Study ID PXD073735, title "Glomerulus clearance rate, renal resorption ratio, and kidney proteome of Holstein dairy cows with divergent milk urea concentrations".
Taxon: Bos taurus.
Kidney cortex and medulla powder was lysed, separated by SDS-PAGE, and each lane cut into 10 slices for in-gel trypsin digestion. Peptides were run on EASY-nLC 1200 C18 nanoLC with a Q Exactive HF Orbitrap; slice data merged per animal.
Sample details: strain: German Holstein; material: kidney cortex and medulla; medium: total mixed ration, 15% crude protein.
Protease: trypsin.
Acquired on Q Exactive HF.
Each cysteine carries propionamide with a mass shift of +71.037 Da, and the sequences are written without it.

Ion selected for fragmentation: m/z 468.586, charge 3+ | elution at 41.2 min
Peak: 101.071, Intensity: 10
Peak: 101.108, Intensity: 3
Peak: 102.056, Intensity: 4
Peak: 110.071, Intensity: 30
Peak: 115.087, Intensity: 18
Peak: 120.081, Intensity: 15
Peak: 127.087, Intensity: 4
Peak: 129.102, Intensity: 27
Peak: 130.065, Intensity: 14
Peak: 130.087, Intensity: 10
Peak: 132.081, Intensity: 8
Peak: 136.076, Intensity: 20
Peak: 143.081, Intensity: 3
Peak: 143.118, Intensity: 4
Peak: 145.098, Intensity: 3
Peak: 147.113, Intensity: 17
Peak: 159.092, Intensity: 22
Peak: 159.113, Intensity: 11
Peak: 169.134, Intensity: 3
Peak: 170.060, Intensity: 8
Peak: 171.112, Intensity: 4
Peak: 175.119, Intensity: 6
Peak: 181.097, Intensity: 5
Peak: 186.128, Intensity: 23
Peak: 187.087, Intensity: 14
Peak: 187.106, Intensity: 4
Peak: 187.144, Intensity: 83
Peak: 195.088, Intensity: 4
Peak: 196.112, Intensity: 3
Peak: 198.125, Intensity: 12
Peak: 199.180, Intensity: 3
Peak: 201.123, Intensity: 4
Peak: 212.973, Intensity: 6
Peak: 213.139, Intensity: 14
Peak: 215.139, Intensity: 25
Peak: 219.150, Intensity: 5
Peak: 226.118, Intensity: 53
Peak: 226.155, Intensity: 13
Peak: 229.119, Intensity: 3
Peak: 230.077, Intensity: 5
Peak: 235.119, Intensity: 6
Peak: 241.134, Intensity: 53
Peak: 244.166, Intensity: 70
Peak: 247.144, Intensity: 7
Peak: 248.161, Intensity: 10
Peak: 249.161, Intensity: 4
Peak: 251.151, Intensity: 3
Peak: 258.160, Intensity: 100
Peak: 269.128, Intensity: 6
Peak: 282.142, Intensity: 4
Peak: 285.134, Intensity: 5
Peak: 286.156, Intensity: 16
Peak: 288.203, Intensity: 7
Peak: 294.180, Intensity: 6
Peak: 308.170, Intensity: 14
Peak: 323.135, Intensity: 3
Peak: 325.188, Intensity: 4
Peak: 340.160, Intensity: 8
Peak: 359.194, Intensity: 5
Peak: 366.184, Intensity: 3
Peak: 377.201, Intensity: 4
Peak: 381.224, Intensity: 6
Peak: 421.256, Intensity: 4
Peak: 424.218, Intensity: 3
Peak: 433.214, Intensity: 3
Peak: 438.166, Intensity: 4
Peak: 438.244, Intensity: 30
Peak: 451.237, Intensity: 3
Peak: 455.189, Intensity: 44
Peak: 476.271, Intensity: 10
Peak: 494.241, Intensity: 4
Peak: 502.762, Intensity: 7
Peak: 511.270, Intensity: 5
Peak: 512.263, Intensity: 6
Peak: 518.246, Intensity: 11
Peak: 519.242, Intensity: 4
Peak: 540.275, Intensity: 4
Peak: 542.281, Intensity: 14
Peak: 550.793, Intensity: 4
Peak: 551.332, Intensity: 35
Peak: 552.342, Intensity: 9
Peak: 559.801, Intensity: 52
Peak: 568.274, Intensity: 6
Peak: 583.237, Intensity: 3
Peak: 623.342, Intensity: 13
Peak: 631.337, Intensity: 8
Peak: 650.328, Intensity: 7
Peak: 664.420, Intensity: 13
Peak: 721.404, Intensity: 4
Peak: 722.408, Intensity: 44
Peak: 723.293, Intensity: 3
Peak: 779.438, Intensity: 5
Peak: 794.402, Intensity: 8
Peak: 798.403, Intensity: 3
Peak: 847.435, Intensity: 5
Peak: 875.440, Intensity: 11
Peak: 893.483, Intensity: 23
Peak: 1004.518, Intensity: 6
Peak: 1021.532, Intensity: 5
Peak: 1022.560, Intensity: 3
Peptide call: WVPQNDLLGHPK
ID confidence: 0.99
PTMs: none
Calculated monoisotopic mass: 1402.7357 Da
Matched intensity: 46%
Bonds covered: 10 of 11
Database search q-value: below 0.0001
From protein: UDP-glucuronosyltransferase (LOC100138004, E1BBB3)
Measured neutral mass: 1402.736 Da
Marked peaks: 101.07 -> imm(Q), 101.11 -> imm(K), 110.07 -> imm(H), 129.10 -> y1-H2O+, 130.09 -> y1-NH3+, 147.11 -> y1+, 159.09 -> imm(W), 226.16 -> y2-H2O+, 244.17 -> y2+, 258.16 -> a2+, 286.16 -> b2+, 308.17 -> internal LGH, 325.19 -> internal VPQ, 340.16 -> internal PQN, 381.22 -> y3+, 421.26 -> internal LLGH, 438.24 -> y4+, 455.19 -> internal PQND, 494.24 -> b4-NH3+, 502.76 -> y9-NH3++, 511.27 -> b4+, 550.79 -> y10-H2O++, 551.33 -> y5+, 559.80 -> y10++, 568.27 -> internal PQNDL, 664.42 -> y6+, 779.44 -> y7+, 893.48 -> y8+, 1004.52 -> y9-NH3+, 1021.53 -> y9+
Apparently also in the isolation window: TIVFVETK [z=2] - 215.14 -> b2+, 248.16 -> y2+, 377.20 -> y3+, 476.27 -> y4+, 623.34 -> y5+, 722.41 -> y6+